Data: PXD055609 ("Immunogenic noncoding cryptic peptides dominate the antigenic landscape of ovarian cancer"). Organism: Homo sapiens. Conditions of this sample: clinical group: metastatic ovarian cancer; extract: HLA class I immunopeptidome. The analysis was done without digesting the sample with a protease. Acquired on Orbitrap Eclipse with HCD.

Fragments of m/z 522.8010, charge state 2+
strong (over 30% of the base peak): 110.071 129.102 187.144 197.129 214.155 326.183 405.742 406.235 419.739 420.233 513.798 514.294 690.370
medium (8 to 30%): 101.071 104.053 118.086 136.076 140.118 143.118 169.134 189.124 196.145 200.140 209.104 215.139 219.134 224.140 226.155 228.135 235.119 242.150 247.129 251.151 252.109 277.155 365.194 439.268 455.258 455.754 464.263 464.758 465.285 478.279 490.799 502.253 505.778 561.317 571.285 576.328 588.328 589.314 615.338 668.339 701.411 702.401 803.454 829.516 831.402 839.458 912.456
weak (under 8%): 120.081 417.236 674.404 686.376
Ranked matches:
  QLINHLHAV - 0.99
Molecular formula: C47H77N15O12 | Calculated mass: 1043.5876 Da | Precursor error: -0.2 ppm | Bonds covered: 7 of 8 | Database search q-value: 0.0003 | Protein match: Class E basic helix-loop-helix protein 41 (BHLHE41, Q9C0J9) | Observed mass: 1043.587 Da | Order not fixed by the main ion series: Q1-L2
Peaks accounted for:
* 118.09 = y(1)
* 189.12 = y(2)
* 326.18 = y(3)
* 439.27 = y(4)
* 576.33 = y(5)
* 690.37 = y(6)
* 803.45 = y(7)
* 242.15 = b(2)
* 464.26 = b(8)^2
* 224.14 = b(2)-18
* 588.33 = b(5)-18
* 589.31 = b(5)-17
* 701.41 = b(6)-18
* 702.40 = b(6)-17
* 839.46 = b(7)-17
* 419.74 = b(7)-18^2
* 420.23 = b(7)-17^2
* 455.26 = b(8)-18^2
* 455.75 = b(8)-17^2
* 101.07 = a(1)
* 214.16 = a(2)
* 513.80 = prec-18^2
* 514.29 = prec-17^2
* 200.14 = internal-IN-28
* 209.10 = internal-HA
* 228.14 = internal-IN
* 251.15 = internal-HL
* 252.11 = internal-NH
* 365.19 = internal-INH
* 478.28 = internal-LINH
* 502.25 = internal-NHLH
* 110.07 = H immonium